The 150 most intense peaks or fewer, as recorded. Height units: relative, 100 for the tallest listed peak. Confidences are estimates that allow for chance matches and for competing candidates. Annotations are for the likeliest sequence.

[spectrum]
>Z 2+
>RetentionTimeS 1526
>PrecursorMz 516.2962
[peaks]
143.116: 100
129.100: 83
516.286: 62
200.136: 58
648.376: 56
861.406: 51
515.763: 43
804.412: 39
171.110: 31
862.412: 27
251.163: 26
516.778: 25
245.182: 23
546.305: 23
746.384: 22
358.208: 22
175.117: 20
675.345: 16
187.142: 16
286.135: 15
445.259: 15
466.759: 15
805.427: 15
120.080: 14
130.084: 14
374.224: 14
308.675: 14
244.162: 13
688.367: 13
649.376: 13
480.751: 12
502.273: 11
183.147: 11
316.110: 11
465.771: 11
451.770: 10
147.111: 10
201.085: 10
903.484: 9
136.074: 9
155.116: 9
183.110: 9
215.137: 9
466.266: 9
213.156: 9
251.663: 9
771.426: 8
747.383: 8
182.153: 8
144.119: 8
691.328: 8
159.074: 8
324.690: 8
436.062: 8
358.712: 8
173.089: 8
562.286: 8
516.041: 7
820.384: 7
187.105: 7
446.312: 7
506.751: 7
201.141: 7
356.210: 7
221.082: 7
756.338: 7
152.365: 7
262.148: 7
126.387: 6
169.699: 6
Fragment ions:
147.111 → y1 +K
244.162 → y2 +P
358.208 → y3 +N
562.286 → y5 +FG
691.328 → y6 +E
804.412 → y7 +L
903.484 → y8 +V
129.100 → y1-H2O
130.084 → y1-NH3
120.080 → imm F
Rank 1: KVLEFGNPK [strong]
Monoisotopic mass: 1030.5811 Da | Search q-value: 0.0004

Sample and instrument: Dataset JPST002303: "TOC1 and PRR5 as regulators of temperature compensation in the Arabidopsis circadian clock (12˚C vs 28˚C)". Organism of origin: Arabidopsis thaliana. Proteins were cut into peptides with trypsin. MS/MS on Orbitrap Exploris 480, fragmentation by HCD.